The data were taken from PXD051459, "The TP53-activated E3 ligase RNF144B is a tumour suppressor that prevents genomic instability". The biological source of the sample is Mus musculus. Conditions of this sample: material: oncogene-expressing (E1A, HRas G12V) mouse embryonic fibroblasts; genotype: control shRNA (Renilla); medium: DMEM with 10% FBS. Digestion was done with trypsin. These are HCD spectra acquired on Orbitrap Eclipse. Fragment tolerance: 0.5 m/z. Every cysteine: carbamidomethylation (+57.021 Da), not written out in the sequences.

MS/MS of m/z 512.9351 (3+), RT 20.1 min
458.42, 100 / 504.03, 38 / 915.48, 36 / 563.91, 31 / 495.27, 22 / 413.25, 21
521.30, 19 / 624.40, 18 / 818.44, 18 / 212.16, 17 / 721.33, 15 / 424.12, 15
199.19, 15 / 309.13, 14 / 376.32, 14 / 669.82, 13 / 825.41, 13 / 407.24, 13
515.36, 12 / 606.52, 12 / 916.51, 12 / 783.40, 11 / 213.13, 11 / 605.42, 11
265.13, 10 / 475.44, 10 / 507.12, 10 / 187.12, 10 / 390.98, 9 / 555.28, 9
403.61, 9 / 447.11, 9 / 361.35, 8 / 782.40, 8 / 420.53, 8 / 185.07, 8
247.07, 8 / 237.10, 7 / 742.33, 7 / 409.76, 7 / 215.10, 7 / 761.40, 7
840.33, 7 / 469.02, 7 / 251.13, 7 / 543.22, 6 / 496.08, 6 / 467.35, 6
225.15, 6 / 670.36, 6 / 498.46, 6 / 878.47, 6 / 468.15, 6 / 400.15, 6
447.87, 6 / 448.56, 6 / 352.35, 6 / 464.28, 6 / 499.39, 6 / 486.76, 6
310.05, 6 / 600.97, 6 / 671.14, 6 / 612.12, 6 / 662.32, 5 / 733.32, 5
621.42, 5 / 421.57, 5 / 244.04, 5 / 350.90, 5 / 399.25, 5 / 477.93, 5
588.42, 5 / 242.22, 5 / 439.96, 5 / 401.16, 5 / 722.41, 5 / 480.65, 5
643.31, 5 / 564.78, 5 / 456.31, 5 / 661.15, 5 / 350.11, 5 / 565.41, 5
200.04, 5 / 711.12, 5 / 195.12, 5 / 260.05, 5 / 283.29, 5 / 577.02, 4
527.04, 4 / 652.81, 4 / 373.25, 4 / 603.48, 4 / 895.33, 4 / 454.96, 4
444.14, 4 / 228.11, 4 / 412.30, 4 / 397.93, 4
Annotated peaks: y3 399.25 | y5 624.40 | y6 721.33 | y6^2 361.35 | y7 818.44 | y7^2 409.76 | y8 915.48 | y8^2 458.42 | y9^2 515.36 | y10^2 563.91 | y10^3 376.32 | y12^2 669.82 | y12^3 447.11 | b2 199.19 | p-H2O^3 507.12 | y6+i 722.41 | y8+i 916.51
Likeliest peptide: VVPDPNPPPPQSHR (very high, 99%)
Molecular formula: C68H105N21O20 | Monoisotopic mass: 1535.7845 Da | Mass error: -0.7 ppm | Intensity explained: 34% | Cleavages seen: 8 of 13 | Protein: ERBB receptor feedback inhibitor 1 (Errfi1, Q99JZ7) | Protein positions: 231-244 | Species: Mus musculus